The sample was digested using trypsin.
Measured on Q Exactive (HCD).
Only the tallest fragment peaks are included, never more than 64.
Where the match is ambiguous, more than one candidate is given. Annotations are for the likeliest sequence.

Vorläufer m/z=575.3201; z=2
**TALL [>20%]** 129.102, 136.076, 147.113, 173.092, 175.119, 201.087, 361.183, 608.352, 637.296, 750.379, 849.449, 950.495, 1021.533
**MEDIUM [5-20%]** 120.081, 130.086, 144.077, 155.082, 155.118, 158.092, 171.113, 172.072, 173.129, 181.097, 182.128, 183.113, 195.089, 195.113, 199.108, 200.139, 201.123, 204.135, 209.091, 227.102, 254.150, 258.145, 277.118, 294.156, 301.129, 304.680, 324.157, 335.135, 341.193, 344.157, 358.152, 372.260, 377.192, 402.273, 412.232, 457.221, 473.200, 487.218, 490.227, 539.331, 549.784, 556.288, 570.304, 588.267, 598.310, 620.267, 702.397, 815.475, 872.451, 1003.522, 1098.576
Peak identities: 175.12 is y(1) +R; 361.18 is y(3) +GE; 490.23 is y(4) +E; 637.30 is y(5) +F; 750.38 is y(6) +L; 849.45 is y(7) +V; 950.50 is y(8) +T; 1021.53 is y(9) +A; 200.14 is b(2) +KA; 158.09 is y(1)-NH3; 344.16 is y(3)-NH3; 473.20 is y(4)-NH3; 620.27 is y(5)-NH3; 1003.52 is y(9)-H2O; 182.13 is b(2)-H2O; 183.11 is b(2)-NH3; 120.08 is immonium F
Best candidate: KATVLFEGER
Conf.: near certain, 99%
Alternative assignments: none
PTMs: none
Calculated mass: 1148.6190 Da
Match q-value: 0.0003